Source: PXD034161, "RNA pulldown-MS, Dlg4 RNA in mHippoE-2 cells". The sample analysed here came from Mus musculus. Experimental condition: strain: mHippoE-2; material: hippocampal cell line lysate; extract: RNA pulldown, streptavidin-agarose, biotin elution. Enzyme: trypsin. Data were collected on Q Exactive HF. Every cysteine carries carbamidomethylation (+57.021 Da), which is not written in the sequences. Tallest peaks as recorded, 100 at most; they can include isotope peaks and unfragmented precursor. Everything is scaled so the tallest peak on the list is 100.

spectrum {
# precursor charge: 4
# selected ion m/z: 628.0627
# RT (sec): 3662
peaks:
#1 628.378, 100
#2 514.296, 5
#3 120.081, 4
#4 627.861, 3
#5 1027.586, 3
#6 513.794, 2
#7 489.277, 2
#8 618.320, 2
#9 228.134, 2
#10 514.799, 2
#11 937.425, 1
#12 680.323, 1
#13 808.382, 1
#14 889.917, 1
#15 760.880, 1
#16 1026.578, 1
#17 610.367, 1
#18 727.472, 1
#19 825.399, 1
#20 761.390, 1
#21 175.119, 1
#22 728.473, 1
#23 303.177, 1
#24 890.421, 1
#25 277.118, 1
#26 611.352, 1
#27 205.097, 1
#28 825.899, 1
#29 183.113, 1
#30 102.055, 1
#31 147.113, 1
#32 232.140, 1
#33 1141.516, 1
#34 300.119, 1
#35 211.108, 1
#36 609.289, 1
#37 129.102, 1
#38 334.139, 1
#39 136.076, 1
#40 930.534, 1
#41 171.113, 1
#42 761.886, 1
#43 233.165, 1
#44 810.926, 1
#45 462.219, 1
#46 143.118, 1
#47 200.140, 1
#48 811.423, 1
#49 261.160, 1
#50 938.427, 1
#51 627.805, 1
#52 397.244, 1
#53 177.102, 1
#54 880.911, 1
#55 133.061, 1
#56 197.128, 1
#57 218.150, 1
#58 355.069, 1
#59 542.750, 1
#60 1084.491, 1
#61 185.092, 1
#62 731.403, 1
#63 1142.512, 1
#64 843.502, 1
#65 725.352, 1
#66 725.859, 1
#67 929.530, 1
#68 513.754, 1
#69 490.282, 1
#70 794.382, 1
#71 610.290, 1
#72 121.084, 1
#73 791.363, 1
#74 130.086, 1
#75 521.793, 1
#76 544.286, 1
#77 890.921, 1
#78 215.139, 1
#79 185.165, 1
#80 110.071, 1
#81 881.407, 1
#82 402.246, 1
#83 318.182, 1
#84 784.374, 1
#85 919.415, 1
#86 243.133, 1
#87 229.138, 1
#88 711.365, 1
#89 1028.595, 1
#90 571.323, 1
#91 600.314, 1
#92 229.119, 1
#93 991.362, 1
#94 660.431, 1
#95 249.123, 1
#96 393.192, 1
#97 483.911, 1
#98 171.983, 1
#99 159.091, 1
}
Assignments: {"102.055": "a(1)", "110.071": "H immonium", "175.119": "y(1)", "228.134": "int VAG", "229.138": "int VAG M+1", "232.140": "y(2)", "303.177": "y(3)", "402.246": "y(4)", "483.911": "b(12)+++", "489.277": "y(5)", "490.282": "y(5) M+1", "600.314": "y(6)-H2O", "618.320": "y(6)", "725.352": "b(12)++", "725.859": "b(12)++ M+1", "731.403": "y(7)", "760.880": "b(13)++", "825.399": "b(14)++", "825.899": "b(14)++ M+1", "880.911": "b(15)-H2O++", "881.407": "b(15)-H2O++ M+1", "889.917": "b(15)++", "890.421": "b(15)++ M+1", "890.921": "b(15)++ M+2"}
Proposed peptides:
1) EKHEAEVQRDNLAEELESVAGR (probable)
Chemical formula: C103H169N33O40 | Precursor error: +0.5 ppm | Matched intensity: 10% | Protein: Nestin (Nes, Q6P5H2) | Protein's organism: Mus musculus | Precursor neutral mass: 2508.222 Da | Residues the ladder does not order: E1-L12
Probably mixed in: LGFEQAFDEAK, 2+, precursor 627.80. Ions: y(1) 147.113, b(2) 171.113, y(2) 218.150, b(3) 318.182, y(4) 462.219, y(5) 609.289, y(6) 680.323, y(7) 808.382, y(8) 937.425, y(9) 1084.491, y(10) 1141.516